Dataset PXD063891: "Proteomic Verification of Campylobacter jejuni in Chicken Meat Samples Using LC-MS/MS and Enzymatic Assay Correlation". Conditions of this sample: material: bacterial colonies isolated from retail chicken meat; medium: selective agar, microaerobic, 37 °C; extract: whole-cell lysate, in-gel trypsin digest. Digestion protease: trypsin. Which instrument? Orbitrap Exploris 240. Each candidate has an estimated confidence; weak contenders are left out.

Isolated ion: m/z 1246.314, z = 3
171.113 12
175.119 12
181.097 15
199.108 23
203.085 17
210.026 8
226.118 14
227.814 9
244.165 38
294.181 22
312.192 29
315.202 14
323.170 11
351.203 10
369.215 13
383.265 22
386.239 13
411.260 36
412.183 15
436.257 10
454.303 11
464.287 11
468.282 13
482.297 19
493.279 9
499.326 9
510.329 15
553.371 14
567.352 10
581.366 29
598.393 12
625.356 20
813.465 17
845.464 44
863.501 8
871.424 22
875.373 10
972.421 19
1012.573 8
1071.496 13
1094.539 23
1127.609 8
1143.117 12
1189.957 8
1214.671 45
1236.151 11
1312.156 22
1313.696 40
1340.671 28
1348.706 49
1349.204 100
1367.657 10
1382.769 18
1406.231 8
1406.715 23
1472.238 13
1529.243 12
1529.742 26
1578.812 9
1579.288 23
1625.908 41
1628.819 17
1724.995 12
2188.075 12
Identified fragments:
171.11 → b2
244.17 → y2
294.18 → int IPT-18
312.19 → int IPT
315.20 → y3
351.20 → b4-18
369.22 → b4
386.24 → y4
411.26 → int PTLV
412.18 → int DPQA
454.30 → a5
464.29 → b5-18
482.30 → b5
499.33 → y5
510.33 → int PTLVV
553.37 → a6
581.37 → b6
598.39 → y6
625.36 → int PTLVVD
813.47 → y16^2+
1012.57 → y10
1143.12 → y23^2+
1236.15 → y25^2+
1348.71 → y27^2+
1349.20 → y27^2+ isotope
1406.23 → y28^2+
1529.24 → y30^2+
1529.74 → y30^2+ isotope
1578.81 → y31^2+
1625.91 → y16
1725.00 → y17
Hits:
1. GIPTLVVDMDPQADSSTGLDVPTSTKVDIADVLAAPK [90%]
Modifications: none
Observed mass: 3735.920 Da
Order taken from the database: G1-I2, P3-T4, D8-M9, P11-Q12, A13-D14, S15-D20, P22-V27, D28-D31, P36-K37